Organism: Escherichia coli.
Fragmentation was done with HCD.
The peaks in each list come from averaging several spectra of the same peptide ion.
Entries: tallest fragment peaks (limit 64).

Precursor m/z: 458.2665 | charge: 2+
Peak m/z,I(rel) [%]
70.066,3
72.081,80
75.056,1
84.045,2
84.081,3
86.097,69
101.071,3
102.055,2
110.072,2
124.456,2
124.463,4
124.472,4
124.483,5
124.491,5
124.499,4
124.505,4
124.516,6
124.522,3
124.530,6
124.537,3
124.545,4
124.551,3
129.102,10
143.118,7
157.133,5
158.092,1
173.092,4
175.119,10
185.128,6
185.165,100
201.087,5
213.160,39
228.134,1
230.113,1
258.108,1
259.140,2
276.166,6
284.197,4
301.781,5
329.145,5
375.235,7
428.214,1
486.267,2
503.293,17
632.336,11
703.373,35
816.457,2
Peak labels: y1 +R (175.12); y2 +T (276.17); y3 +V (375.24); y4 +Q (503.29); y5 +E (632.34); y6 +A (703.37); y7 +L (816.46); b2 +VL (213.16); b3 +A (284.20); y1-17 (158.09); y2-17 (259.14); y4-17 (486.27); a2 (185.17); int. LA-28 (157.13); int. AE-28 (173.09); int. LA (185.13); int. AE (201.09); int. QV (228.13); int. EQ-28 (230.11); int. EQ (258.11); int. AEQ (329.15); int. AEQV (428.21); Imm-V (72.08); Imm-E-18 (84.05); Imm-L/I (86.10); Imm-Q (101.07); Imm-E (102.06)
Best hit: VLAEQVTR (high)
Modified residues: none; Formula: C39H70N12O13; Theoretical neutral mass: 914.5185 Da; From protein: Tyrosine--tRNA ligase (tyrS, P0AGJ9); Residues whose order the peaks leave open: none